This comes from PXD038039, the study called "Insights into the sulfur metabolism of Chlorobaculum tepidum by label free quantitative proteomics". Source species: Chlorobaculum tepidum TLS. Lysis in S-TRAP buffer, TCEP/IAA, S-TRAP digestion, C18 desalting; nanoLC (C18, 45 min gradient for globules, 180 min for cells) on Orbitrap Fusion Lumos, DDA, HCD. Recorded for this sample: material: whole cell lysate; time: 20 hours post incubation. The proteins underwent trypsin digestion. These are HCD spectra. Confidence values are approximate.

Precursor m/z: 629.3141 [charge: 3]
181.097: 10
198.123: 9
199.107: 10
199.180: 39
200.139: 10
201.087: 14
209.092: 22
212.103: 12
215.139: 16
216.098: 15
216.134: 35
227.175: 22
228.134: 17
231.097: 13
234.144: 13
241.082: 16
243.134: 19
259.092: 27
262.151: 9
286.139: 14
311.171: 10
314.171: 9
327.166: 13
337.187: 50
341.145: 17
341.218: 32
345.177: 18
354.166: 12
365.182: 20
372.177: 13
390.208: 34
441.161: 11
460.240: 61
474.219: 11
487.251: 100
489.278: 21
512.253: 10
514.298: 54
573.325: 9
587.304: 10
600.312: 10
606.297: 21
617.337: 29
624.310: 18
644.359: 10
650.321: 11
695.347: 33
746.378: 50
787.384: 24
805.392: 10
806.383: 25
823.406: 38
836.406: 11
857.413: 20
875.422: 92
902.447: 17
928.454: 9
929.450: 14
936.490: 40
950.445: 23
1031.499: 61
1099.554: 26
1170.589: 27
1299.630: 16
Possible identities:
#1 SKEEIEAYLQAHPNEK (prob. 0.99)
Mods: none; Chemical formula: C82H128N22O29; Monoisotopic mass: 1884.9218 Da; Error: -0.7 ppm; Intensity explained: 42%; Cleavages seen: 11 of 15; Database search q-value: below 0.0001; From protein: 30S ribosomal protein S1 (rpsA, Q8KFN4); Location: 518-533; Neutral mass: 1884.920 Da
Peak labels:
198.123  b2-18
199.107  b2-17
216.134  b2
314.171  internal IEA
327.166  b3-18
341.145  internal PNE
345.177  b3
354.166  internal EEI-18
372.177  internal EEI
460.240  y8-17^2
474.219  b4
487.251  y4
587.304  b5
606.297  y5-18
624.310  y5
650.321  y11^2
695.347  y6
787.384  b7
805.392  y7-18
806.383  y7-17
823.406  y7
936.490  y8
950.445  b8
1099.554  y9
1170.589  y10
1299.630  y11